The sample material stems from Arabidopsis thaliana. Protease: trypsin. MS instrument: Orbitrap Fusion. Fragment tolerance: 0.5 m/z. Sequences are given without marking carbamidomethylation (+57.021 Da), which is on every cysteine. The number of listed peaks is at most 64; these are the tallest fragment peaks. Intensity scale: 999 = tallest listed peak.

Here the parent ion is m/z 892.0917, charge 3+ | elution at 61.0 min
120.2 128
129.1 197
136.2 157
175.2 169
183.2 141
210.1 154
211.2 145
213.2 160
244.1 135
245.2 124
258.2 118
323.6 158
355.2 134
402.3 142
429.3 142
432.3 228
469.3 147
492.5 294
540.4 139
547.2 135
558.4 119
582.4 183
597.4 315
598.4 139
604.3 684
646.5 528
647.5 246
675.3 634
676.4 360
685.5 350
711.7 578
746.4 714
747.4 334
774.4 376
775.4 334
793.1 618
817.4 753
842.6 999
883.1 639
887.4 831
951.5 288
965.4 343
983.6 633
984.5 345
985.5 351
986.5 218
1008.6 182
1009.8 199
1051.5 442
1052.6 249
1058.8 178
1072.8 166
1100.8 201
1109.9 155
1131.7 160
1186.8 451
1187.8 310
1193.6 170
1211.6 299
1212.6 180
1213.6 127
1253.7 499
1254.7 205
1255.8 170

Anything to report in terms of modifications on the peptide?
Modifications to report: none.

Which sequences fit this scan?
- TSNPGTVKPEELPICSFAAAGDCPR: 0.99

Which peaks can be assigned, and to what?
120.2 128 imm F
129.1 197 none
136.2 157 none
175.2 169 y1
183.2 141 none
210.1 154 none
211.2 145 none
213.2 160 none
244.1 135 none
245.2 124 none
258.2 118 none
323.6 158 none
355.2 134 none
402.3 142 none
429.3 142 a5
432.3 228 y3
469.3 147 none
492.5 294 none
540.4 139 none
547.2 135 y4
558.4 119 b6
582.4 183 none
597.4 315 none
598.4 139 none
604.3 684 y5
646.5 528 none
647.5 246 none
675.3 634 y6
676.4 360 y6 isotope
685.5 350 none
711.7 578 y13++
746.4 714 y7
747.4 334 y7 isotope
774.4 376 none
775.4 334 none
793.1 618 none
817.4 753 y8
842.6 999 none
883.1 639 none
887.4 831 none
951.5 288 none
965.4 343 b18++
983.6 633 none
984.5 345 none
985.5 351 none
986.5 218 none
1008.6 182 none
1009.8 199 y18++
1051.5 442 y10
1052.6 249 y10 isotope
1058.8 178 none
1072.8 166 none
1100.8 201 y20-H2O++
1109.9 155 y20++
1131.7 160 none
1186.8 451 y22++
1187.8 310 none
1193.6 170 none
1211.6 299 y11
1212.6 180 y11 isotope
1213.6 127 none
1253.7 499 b12
1254.7 205 b12 isotope
1255.8 170 none

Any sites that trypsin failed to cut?
Zero missed sites.

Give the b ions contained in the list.
b6, b12 and b18.

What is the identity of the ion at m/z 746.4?
Assignment for m/z 746.4: y7, i.e. the last 7 residues (AAGDCPR), charge 1+.